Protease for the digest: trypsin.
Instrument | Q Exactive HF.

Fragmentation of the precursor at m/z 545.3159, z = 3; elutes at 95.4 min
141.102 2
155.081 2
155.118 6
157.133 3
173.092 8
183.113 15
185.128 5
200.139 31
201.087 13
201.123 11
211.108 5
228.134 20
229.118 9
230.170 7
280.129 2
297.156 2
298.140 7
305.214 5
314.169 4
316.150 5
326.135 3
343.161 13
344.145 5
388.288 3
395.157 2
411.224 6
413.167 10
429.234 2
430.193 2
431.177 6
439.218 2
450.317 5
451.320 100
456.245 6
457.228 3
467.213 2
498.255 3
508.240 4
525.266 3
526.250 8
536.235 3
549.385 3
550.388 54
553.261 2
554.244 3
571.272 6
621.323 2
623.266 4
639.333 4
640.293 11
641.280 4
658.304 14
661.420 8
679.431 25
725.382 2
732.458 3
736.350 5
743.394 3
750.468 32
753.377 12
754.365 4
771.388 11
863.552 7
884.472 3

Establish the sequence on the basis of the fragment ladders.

The precursor has m/z 545.3159 and charge 3+, which gives a neutral mass of 1632.926 Da.

y ladder, starting at 19.018 for water plus a proton, read from the C-terminus:
y1 451.320: +432.302 = K(+304.21)
y2 550.388: +99.068 = V
y3 679.431: +129.043 = E
y4 750.468: +71.037 = A
y5 863.552: +113.084 = L/I
End of the y ladder to MH+: 770.38 = a gap (residues unknown)

b-ion ladder, read starting at the N-terminus, from a single proton (1.007):
b2 228.134: +227.127 = tentatively A + R, or L/I + N, or Q + V, order unknown
b3 343.161: +115.027 = D
b4 456.245: +113.084 = L/I
b5 571.272: +115.027 = D
b6 658.304: +87.032 = S
b7 771.388: +113.084 = L/I
b8 884.472: +113.084 = L/I

Putting the steps together: [227.127]DLDSLLAEVK[TMTpro]. This is not a full sequence. Read L as L or I.

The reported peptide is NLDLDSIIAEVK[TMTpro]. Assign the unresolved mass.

227.127 Da is NL, whose residues add up to 227.127.
Its calculated mass is 1632.926 Da, and the precursor gives 1632.926.

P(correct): 0.99
Fragment assignments: 157.133 (int(IA-CO)), 173.092 (int(AE-CO)), 183.113 (int(SI-H2O)), 185.128 (int(IA)), 200.139 (a2), 201.087 (int(AE)), 201.123 (int(SI)), 211.108 (b2-NH3), 228.134 (b2), 229.118 (int(LD)), 298.140 (int(LDS-H2O)), 305.214 (tag ion), 314.169 (int(IAE)), 316.150 (int(LDS)), 326.135 (b3-NH3), 343.161 (b3), 344.145 (int(DLD)), 429.234 (int(LDSI)), 431.177 (int(DLDS)), 439.218 (b4-NH3), 451.320 (y1), 456.245 (b4), 457.228 (int(LDLD)), 550.388 (y2), 553.261 (b5-H2O), 554.244 (b5-NH3), 571.272 (b5), 640.293 (b6-H2O), 641.280 (b6-NH3), 658.304 (b6), 661.420 (y3-H2O), 679.431 (y3), 732.458 (y4-H2O), 743.394 (a7), 750.468 (y4), 753.377 (b7-H2O), 754.365 (b7-NH3), 771.388 (b7), 863.552 (y5), 884.472 (b8)